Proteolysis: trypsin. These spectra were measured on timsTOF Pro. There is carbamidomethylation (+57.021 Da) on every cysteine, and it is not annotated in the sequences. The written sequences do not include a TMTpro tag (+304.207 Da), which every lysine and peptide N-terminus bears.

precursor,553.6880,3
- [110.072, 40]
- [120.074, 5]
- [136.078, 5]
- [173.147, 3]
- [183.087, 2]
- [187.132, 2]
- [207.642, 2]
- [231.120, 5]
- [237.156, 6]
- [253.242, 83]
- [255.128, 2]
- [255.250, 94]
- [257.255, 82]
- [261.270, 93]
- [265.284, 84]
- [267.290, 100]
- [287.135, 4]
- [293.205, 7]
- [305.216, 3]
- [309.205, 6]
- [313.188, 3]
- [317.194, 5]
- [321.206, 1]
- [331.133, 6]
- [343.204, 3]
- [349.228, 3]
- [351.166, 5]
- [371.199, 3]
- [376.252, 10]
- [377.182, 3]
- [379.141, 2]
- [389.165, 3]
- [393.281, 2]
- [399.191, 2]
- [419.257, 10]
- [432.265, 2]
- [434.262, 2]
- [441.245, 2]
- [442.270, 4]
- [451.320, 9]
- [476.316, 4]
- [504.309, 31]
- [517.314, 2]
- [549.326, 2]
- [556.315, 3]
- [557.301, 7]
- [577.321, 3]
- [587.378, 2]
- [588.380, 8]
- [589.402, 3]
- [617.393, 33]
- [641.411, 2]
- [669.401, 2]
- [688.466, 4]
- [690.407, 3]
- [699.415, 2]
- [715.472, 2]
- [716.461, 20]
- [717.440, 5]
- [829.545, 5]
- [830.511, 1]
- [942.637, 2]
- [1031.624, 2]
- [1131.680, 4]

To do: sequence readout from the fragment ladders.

The precursor has m/z 553.6880 and charge 3+, which gives a neutral mass of 1658.042 Da.

y series, C-terminal end first, starting from the mass of water plus a proton (19.018):
y1 451.320: +432.302 = K(+304.21)
y2 588.380: +137.060 = H
y4 830.511: +242.131 = a mass that would fit E + L/I
Step from the last y ion to MH+: 828.54 = a gap, left open

Starting from a proton (1.007), the b series reads from the N-terminus:
b1 376.252: +375.245 = A with the terminal +304.21
b2 504.309: +128.057 = Q
b3 617.393: +113.084 = L/I
b4 716.461: +99.068 = V
b5 829.545: +113.084 = L/I
b6 942.637: +113.092 = L/I
Gap between the last b ion and the whole peptide (MH+, less water): 698.40 = a gap, left open

Across the two ladders, b 942.637 to the complement of y 588.380: 129.04 = E

The matching peptide is AQIVIIEHK; 1658.038 Da is its calculated mass. The masses do not tell L from I, so that choice is not read from the ladders.

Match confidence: very high
Fragment matches: 110.072 -> H immonium | 305.216 -> tag ion | 376.252 -> b1 | 451.320 -> y1 | 476.316 -> a2 | 504.309 -> b2 | 588.380 -> y2 | 589.402 -> a3 | 617.393 -> b3 | 688.466 -> a4 | 699.415 -> y3-H2O | 716.461 -> b4 | 829.545 -> b5 | 830.511 -> y4 | 942.637 -> b6